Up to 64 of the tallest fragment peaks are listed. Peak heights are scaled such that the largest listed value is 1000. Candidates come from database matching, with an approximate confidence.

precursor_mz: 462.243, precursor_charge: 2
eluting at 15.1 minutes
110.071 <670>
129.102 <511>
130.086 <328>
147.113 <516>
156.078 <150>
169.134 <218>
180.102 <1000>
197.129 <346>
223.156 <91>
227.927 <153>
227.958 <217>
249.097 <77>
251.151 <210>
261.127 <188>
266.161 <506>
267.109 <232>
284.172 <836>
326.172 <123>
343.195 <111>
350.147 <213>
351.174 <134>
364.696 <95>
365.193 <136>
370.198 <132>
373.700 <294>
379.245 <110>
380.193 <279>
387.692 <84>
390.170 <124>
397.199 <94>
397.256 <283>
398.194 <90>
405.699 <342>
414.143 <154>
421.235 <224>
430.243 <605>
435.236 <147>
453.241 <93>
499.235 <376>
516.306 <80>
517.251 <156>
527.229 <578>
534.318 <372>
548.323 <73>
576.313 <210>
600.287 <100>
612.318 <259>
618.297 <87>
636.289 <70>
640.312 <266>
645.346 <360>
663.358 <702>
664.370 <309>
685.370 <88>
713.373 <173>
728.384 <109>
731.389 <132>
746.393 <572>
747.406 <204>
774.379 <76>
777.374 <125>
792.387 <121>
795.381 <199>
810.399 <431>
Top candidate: LM(+15.99)EHIHK [very high]
Chemical formula: C40H66N12O11S | Calculated monoisotopic mass: 922.4695 Da | Explained intensity: 68% | Backbone bonds with an ion: 6 of 6 | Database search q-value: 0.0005 | Protein match: Large ribosomal subunit protein eL19 (Rpl19, P84099) | Residues: 138-144 | Taxon: Mus musculus | Precursor neutral mass: 922.471 Da | Order taken from the database: none
Annotated peaks: y2 at 284.172, y5 at 663.358, imm. H at 110.071, prec-CH4SO²⁺ at 430.243, b4 at 527.229, y6-CH4SO at 746.393, y1 at 147.113, y1-H2O at 129.102, y2-H2O at 266.161, y6 at 810.399, a4 at 499.235, y4 at 534.318, y5-H2O at 645.346, b2-CH4SO at 197.129, y6²⁺ at 405.699, y1-NH3 at 130.086, y6-CH4SO²⁺ at 373.700, y3 at 397.256, internal-EHI at 380.193, b5 at 640.312, a5 at 612.318, b5-CH4SO at 576.313, b2 at 261.127, b6-CH4SO at 713.373, internal-EHIH at 517.251, internal-M(+15.99)EH at 414.143, b6 at 777.374, b3 at 390.170, b3-CH4SO at 326.172, y6-H2O at 792.387, y3-H2O at 379.245, prec-H2O²⁺ at 453.241, y4-H2O at 516.306

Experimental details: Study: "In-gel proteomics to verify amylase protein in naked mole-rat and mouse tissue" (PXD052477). Species in the dataset: Mus musculus and Heterocephalus glaber. Sample conditions: extract: in-gel tryptic digest. Peptides were produced with trypsin as the protease. Run on Orbitrap Exploris 480, fragmented with HCD.